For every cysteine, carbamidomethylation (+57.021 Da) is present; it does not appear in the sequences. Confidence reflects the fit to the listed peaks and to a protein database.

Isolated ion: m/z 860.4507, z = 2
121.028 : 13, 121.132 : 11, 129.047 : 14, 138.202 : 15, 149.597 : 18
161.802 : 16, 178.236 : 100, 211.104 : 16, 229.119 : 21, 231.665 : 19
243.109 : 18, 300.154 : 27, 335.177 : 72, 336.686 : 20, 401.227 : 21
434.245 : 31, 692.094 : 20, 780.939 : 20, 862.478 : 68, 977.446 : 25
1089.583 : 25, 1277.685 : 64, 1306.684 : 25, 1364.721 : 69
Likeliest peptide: INQSSTNLSDLLVGMK, 0.90
PTMs: none | Monoisotopic mass: 1718.8873 Da | Intensity explained: 51%
Ion assignments:
121.028 : 13 ?, 121.132 : 11 ?, 129.047 : 14 ?, 138.202 : 15 ?, 149.597 : 18 ?
161.802 : 16 ?, 178.236 : 100 ?, 211.104 : 16 b2-NH3, 229.119 : 21 int(DL), 231.665 : 19 ?
243.109 : 18 int(NQ), 300.154 : 27 ?, 335.177 : 72 y3, 336.686 : 20 ?, 401.227 : 21 int(LVGM)
434.245 : 31 y4, 692.094 : 20 ?, 780.939 : 20 ?, 862.478 : 68 y8, 977.446 : 25 ?
1089.583 : 25 ?, 1277.685 : 64 y12, 1306.684 : 25 ?, 1364.721 : 69 y13

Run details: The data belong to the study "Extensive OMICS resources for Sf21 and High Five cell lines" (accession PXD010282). Species in the dataset: Spodoptera frugiperda and Trichoplusia ni. Conditions of this sample: strain: High Five; material: cells; extract: tryptic peptides, high pH reversed-phase prefractionated; method: MaxQuant Andromeda peak list, HCD FTMS. Digestion was done with trypsin. Processing: isotope clusters collapsed and converted to charge 1; other peaks left as measured.